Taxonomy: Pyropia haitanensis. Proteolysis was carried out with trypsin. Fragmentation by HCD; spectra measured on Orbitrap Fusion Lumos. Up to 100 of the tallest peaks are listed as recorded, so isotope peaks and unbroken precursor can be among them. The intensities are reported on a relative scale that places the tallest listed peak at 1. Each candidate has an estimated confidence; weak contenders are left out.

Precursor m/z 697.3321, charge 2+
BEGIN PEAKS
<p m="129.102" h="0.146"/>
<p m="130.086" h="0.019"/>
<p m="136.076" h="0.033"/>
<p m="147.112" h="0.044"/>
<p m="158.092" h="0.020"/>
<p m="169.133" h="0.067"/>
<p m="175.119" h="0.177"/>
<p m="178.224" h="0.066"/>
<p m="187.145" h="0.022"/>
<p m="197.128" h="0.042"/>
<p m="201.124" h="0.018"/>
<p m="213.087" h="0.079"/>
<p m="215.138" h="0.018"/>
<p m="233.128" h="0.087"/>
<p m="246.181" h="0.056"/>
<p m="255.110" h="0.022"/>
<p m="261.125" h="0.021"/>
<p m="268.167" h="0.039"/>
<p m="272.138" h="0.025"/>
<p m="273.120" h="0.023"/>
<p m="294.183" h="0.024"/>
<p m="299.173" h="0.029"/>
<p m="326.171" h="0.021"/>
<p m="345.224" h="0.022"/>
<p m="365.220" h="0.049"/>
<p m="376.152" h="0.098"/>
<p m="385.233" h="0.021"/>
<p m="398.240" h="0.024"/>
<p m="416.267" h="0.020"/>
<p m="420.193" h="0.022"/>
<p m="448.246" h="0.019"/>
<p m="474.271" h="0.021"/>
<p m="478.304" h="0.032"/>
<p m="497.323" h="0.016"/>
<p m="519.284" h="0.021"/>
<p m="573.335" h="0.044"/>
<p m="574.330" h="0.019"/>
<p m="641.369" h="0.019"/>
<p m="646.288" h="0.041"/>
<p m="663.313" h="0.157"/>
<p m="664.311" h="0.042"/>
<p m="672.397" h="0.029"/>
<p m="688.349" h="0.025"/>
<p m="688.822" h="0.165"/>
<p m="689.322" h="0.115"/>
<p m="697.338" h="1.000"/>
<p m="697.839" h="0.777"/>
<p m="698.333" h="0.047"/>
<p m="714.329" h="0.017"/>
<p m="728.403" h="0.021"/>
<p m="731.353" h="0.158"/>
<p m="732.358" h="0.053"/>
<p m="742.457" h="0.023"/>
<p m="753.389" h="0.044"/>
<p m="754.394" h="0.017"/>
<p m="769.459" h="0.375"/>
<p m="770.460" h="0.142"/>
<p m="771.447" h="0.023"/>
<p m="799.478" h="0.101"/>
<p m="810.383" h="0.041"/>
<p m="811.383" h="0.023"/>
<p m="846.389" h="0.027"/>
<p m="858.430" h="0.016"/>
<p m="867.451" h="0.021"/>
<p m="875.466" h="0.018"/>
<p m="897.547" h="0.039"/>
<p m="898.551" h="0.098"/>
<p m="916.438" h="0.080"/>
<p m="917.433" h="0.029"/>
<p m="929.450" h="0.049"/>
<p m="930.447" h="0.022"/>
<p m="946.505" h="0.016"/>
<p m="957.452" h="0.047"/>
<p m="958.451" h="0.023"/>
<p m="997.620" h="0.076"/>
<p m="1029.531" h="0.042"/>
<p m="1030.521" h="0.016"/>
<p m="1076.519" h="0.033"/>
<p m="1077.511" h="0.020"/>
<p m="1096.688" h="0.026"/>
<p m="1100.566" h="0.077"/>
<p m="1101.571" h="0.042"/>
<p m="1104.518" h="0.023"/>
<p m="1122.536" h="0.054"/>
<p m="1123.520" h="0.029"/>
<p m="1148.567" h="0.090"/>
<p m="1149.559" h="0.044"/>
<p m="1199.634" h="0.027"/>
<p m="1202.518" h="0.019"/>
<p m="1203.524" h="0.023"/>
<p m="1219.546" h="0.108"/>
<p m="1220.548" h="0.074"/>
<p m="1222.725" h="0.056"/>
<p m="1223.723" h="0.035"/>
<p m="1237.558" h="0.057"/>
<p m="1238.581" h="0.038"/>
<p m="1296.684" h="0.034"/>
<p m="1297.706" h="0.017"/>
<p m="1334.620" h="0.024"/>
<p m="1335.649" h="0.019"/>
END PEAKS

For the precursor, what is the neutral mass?
It comes to 1392.650 Da, via (m/z − 1.00728) × 2.

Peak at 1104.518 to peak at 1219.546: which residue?
The separation is 115.028, consistent with aspartate (D) at residue mass 115.027.

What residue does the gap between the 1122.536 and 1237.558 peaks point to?
It works out to 115.022, which fits aspartate (D) (residue mass 115.027).

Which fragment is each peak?
136.08 Y immonium
158.09 y1-NH3
175.12 y1
255.11 b2-NH3
272.14 b2
273.12 y2-NH3
420.19 y3-NH3
646.29 b5-NH3
663.31 b5
664.31 b5 13C
688.82 prec-NH3++
689.32 prec-NH3++ 13C
697.34 prec++
697.84 prec++ 13C
714.33 y5-NH3
731.35 y5
732.36 y5 13C
810.38 b6
811.38 b6 13C
846.39 y6
957.45 b7
958.45 b7 13C
1076.52 a8
1104.52 b8
1122.54 y8
1202.52 b9-NH3
1203.52 b9-NH3 13C
1219.55 b9
1220.55 b9 13C
1237.56 y9

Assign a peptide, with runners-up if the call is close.
1. RDYLDFFFDR [very high, 99%]

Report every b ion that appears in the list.
b2, b5, b6, b7, b8 and b9.

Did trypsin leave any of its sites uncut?
The chain stayed uncut after R1, which makes 1.

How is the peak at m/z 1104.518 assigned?
At m/z 1104.518 the ion is b8, which denotes the first 8 residues (RDYLDFFF), charge 1+.

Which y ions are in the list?
y1, y5, y6, y8 and y9.